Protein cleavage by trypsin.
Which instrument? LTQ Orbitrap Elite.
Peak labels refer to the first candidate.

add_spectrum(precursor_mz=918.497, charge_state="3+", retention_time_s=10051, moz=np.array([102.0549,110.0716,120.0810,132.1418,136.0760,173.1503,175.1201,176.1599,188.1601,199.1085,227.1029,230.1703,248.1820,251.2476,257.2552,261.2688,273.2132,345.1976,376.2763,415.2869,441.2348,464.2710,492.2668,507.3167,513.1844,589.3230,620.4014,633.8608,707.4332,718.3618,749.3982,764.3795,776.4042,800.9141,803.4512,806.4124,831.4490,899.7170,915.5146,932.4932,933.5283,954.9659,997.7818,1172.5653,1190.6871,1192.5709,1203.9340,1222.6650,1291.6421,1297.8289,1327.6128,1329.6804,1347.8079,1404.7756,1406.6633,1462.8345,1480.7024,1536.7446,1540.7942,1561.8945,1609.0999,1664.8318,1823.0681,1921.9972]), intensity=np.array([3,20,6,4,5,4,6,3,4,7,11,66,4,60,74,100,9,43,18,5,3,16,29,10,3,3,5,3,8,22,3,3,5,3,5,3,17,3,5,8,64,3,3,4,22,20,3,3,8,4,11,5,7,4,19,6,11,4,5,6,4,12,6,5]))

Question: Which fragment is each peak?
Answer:
m/z 102.05: immonium E
m/z 120.08: immonium F
m/z 230.17: tag ion
m/z 345.20: b1
m/z 376.28: y1
m/z 441.23: internal-PELT
m/z 464.27: a2
m/z 492.27: b2
m/z 507.32: y2
m/z 589.32: b3
m/z 620.40: y3
m/z 707.43: y4
m/z 718.36: b4
m/z 803.45: a5
m/z 831.45: b5
m/z 915.51: y6-H2O
m/z 932.49: b6
m/z 933.53: y6
m/z 1192.57: b8
m/z 1291.64: b9
m/z 1347.81: y8
m/z 1406.66: b10
m/z 1462.83: y9
m/z 1561.89: y10

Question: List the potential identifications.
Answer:
1. [TMT6plex]-DFPELTMEVDGK[TMT6plex]PESIMK[TMT6plex]: 0.99

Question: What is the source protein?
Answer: H(+)-transporting two-sector ATPase (MGAL_10B024598, A0A8B6EUI4), residues 296 to 313 (other genes whose proteins hold it: 1).

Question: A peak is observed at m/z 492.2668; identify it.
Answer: m/z 492.2668 is b2: the first 2 residues (DF), charge 1+.

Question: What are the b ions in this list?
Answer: b1, b2, b3, b4, b5, b6, b8, b9 and b10.